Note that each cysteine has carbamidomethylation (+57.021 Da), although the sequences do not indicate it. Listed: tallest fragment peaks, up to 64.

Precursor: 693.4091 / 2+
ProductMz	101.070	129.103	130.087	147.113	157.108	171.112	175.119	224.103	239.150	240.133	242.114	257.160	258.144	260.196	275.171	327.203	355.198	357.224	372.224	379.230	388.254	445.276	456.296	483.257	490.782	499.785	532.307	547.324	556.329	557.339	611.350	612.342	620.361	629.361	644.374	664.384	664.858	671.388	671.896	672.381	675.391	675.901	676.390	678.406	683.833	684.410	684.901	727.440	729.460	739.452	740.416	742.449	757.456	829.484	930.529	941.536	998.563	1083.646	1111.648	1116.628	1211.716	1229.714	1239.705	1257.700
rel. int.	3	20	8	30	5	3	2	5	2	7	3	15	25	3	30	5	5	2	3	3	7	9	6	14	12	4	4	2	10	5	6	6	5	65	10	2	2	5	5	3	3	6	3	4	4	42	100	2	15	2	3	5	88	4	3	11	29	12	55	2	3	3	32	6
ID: RLSVTSLPSGLQK, very strong
Mods: none
Calculated monoisotopic mass: 1384.8038 Da
Explained intensity: 91%
Backbone bonds with an ion: 12 of 12
Precursor neutral mass: 1384.804 Da
Fragment assignments: y1 147.113, y2 275.171, y3 388.254, y4 445.276, y5 532.307, y6 629.361, y7 742.449, y8 829.484, y9 930.529, y11 1116.628, y12 1229.714, b3 357.224, b4 456.296, b5 557.339, b6 644.374, b7 757.456, b7++ 379.230, b9 941.536, b10 998.563, b10++ 499.785, b11 1111.648, b11++ 556.329, b12 1239.705, b12++ 620.361, y1-H2O 129.103, y1-NH3 130.087, y2-H2O 257.160, y2-NH3 258.144, y6-H2O 611.350, y6-NH3 612.342, y12-H2O 1211.716, b7-H2O 739.452, b10-H2O++ 490.782, b11-H2O++ 547.324, a7 729.460, a11 1083.646, parent-H2O++ 684.410, parent-NH3++ 684.901, internal GL 171.112, internal PSG-H2O 224.103, internal PSG 242.114, internal LPSG 355.198, internal PSGLQ 483.257, imm. Q 101.070

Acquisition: Sample details: run type: standard. The peptide ions were fragmented by HCD. Origin: chemical peptide synthesis.